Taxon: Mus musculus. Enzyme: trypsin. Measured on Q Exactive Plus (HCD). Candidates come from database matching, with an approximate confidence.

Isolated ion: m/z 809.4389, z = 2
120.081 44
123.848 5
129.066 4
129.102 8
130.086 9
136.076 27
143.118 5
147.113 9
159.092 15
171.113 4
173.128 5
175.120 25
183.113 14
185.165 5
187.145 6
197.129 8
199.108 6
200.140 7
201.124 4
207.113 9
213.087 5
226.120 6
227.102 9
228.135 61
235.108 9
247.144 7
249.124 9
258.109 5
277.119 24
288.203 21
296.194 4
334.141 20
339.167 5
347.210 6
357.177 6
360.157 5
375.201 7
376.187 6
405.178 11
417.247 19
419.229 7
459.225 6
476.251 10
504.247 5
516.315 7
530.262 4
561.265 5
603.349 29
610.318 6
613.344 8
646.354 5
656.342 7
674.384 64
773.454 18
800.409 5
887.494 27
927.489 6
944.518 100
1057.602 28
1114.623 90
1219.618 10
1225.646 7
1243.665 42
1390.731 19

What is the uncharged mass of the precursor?
From (m/z − 1.00728) × 2 we get 1616.863 Da.

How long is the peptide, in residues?
Residues: 16.

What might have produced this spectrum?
{"GAVFEGLGNVASVELR": "firm"}

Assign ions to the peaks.
944.518,y9
1114.623,y11
674.384,y6
228.135,b3
120.081,imm F
1243.665,y12
603.349,y5
1057.602,y10
887.494,y8
175.120,y1
277.119,int FE
288.203,y2
334.141,int FEG
1390.731,y13
417.247,y3
773.454,y7
476.251,a5
249.124,int FE-28
656.342,b7-18
375.201,b4
1225.646,y12-18
516.315,y4
247.144,int VF
200.140,a3
357.177,int EGLG
927.489,y9-17
376.187,int VFE
347.210,a4
143.118,int AV-28
561.265,b6
504.247,b5
171.113,int AV
129.066,b2